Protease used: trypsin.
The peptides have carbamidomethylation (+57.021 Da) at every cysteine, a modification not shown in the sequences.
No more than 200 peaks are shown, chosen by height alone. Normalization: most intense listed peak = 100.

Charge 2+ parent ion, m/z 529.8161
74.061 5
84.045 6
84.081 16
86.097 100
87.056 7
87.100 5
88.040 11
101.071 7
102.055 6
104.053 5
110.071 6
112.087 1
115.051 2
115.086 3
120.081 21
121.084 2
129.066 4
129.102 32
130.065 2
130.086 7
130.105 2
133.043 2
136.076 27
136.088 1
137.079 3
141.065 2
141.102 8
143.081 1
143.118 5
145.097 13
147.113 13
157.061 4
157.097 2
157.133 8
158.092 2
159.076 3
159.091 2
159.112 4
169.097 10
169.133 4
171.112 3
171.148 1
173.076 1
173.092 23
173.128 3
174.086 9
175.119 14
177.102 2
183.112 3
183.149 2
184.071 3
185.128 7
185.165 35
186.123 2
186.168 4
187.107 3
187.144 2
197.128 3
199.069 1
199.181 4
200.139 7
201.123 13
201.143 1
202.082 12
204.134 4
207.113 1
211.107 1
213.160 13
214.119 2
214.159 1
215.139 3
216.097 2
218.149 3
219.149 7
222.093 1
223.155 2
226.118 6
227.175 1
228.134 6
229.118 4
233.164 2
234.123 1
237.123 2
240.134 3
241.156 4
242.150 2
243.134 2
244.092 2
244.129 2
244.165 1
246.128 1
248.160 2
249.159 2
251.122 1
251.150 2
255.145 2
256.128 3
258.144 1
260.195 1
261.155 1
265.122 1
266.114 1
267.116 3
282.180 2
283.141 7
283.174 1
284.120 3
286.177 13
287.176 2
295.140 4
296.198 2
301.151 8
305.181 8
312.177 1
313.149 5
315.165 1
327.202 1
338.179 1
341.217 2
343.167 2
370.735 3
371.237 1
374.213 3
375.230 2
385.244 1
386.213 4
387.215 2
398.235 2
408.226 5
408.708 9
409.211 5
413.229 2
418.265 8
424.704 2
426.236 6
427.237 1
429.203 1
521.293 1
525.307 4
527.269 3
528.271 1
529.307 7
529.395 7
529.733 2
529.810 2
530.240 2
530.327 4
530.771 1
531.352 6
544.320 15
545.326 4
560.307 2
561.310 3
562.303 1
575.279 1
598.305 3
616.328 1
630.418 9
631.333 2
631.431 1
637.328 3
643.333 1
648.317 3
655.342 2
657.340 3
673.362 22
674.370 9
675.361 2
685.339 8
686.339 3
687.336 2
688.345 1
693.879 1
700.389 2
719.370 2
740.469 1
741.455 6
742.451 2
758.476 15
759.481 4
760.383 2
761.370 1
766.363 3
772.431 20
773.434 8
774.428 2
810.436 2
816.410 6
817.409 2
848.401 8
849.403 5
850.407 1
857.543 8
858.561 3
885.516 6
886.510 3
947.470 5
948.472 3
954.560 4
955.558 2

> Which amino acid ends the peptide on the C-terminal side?
K = lysine.

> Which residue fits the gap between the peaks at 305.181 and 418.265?
The distance between the peaks is 113.084, which fits the residue mass of leucine or isoleucine (L/I), 113.084.

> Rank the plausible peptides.
1. NSVQVIIGTK (99%)

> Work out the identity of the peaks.
immonium T 74.06 | immonium Q-NH3 84.05 | immonium K-NH3 84.08 | immonium L/I 86.10 | a1 87.06 | immonium L/I iso1 87.10 | immonium Q 101.07 | y1-H2O 129.10 | y1-NH3 130.09 | y1-H2O iso1 130.11 | y1 147.11 | a2 174.09 | b2-H2O 184.07 | b2 202.08 | y2 248.16 | b3-H2O 283.14 | b3 301.15 | y3 305.18 | int(SVQ) 315.17 | int(VQV) 327.20 | int(QVI) 341.22 | y7-H2O^2+ 370.74 | y7-H2O^2+ iso1 371.24 | int(IIGT) 385.24 | y4 418.27 | precursor^2+ 529.81 | y6 630.42 | y7-H2O 740.47 | y7-NH3 741.46 | y7-NH3 iso1 742.45 | y7 758.48 | y7 iso1 759.48 | y8 857.54

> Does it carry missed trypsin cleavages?
It has none.

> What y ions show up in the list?
y1, y2, y3, y4, y6, y7 and y8.

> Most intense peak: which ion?
Ion immonium L/I is the peak at m/z 86.097: the immonium ion of leucine or isoleucine.

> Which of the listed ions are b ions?
b2 and b3.